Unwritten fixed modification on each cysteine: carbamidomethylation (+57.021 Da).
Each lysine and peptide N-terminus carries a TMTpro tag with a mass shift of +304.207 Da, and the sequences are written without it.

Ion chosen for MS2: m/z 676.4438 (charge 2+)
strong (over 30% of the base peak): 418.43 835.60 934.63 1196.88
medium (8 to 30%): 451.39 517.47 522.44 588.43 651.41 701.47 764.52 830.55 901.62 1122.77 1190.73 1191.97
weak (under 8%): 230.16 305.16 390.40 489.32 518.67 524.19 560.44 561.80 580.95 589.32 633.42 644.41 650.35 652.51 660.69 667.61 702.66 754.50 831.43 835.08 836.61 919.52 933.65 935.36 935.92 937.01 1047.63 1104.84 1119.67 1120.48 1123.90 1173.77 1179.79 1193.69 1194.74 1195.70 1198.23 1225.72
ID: LVAIEAK
P(correct): 99%
Calculated mass: 1350.8732 Da; Intensity explained: 57%; Source protein: Spectrin beta chain, non-erythrocytic 1 (Sptbn1, Q62261); Residues: 1005-1011; Organism: Mus musculus; Residues the ladder does not order: none
Annotation:
ion	m/z
a1	390.40
b1 or y5(2+)	418.43
y1	451.39
b2	517.47
y2	522.44
a3	560.44
b3	588.43
b3 isotope	589.32
y3-H2O	633.42
y3	651.41
y3 isotope	652.51
parent-H2O(2+)	667.61
b4	701.47
b4 isotope	702.66
y4	764.52
b5	830.55
b5 isotope	831.43
y5	835.60
y5 isotope	836.61
b6	901.62
y6	934.63

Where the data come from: The sample was sourced from Mus musculus. Experimental condition: material: retina; mixed conditions: nine mouse strains at 4, 12 and 18 months, both sexes, plus pooled carrier channel. Digestion: trypsin. The measurements used Orbitrap Eclipse as the mass spectrometer and CID for fragmentation. Fragment masses are of low resolution, good to about 0.5 m/z.